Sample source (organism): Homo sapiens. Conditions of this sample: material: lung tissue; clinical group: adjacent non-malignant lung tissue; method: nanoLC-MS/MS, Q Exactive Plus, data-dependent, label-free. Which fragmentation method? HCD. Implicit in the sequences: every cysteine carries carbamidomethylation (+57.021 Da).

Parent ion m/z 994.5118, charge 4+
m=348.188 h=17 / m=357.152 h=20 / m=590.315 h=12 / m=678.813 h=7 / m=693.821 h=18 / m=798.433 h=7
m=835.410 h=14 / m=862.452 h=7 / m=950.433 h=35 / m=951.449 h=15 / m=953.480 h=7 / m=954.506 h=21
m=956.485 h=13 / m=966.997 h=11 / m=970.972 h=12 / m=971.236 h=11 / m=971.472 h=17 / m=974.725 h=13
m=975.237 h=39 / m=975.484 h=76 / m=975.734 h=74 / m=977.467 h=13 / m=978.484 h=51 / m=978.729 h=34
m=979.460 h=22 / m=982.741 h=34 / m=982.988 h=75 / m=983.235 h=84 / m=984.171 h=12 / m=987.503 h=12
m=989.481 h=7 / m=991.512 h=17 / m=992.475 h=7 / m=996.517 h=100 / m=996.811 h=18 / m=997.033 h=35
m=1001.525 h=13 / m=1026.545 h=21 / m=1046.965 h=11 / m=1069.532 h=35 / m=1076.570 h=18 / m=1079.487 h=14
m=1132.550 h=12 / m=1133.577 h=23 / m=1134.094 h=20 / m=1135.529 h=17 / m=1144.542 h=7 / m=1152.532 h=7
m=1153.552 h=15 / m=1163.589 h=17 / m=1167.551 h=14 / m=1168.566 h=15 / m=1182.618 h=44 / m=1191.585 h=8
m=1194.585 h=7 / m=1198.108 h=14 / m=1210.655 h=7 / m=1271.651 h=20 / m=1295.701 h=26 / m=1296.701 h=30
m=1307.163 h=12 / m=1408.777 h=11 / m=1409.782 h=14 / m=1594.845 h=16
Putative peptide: RNNQIDHIDEKAFENVTDLQWLILDHNLLENSK
Conf.: 90%
Molecular formula: C174H272N50O57
Protein: Lumican (LUM, P51884)
Position in protein: 74-106
Organism: Homo sapiens
Observed mass: 3974.018 Da
Peak assignments: {"1182.62": "y10+", "1069.53": "y9+", "1296.70": "y11+ iso1", "1295.70": "y11+", "954.51": "y8+", "1026.55": "y17++", "348.19": "y3+", "991.51": "b8+", "1594.85": "y13+", "1409.78": "y12+ iso1", "590.32": "y5+", "1408.78": "y12+", "953.48": "b16-H2O++"}